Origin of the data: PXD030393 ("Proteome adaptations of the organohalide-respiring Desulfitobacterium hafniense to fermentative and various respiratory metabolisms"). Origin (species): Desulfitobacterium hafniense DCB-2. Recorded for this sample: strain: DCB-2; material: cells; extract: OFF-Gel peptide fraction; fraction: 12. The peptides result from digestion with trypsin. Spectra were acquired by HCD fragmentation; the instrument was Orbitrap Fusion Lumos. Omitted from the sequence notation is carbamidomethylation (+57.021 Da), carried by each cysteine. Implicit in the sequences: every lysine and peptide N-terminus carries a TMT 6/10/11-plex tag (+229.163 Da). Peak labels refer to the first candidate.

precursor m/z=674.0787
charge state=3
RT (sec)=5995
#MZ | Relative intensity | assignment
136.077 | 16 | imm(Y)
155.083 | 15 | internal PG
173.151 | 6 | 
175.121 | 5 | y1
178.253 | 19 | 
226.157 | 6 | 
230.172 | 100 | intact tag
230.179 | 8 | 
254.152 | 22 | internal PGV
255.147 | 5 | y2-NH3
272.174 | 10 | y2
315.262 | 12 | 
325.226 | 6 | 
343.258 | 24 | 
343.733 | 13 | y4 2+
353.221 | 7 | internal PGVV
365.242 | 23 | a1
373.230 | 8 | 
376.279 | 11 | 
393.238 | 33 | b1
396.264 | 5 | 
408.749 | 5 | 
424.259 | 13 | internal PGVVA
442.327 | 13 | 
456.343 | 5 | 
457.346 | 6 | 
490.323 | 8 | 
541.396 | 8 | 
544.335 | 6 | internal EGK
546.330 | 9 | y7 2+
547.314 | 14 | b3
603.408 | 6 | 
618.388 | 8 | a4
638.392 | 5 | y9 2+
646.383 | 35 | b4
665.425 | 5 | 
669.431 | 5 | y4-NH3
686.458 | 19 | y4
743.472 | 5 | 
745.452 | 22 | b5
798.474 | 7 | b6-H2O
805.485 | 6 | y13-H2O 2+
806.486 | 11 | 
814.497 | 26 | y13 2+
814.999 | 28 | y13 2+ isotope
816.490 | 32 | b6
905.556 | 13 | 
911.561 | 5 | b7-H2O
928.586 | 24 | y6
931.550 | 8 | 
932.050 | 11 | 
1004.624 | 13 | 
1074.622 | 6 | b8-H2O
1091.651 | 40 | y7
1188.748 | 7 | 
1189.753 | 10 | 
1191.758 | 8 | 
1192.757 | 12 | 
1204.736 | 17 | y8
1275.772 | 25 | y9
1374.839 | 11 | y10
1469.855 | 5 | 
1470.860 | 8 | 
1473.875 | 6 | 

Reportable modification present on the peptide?
No modifications to list.

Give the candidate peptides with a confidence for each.
YPGVVAIYLEGKPR
Match probability: 0.99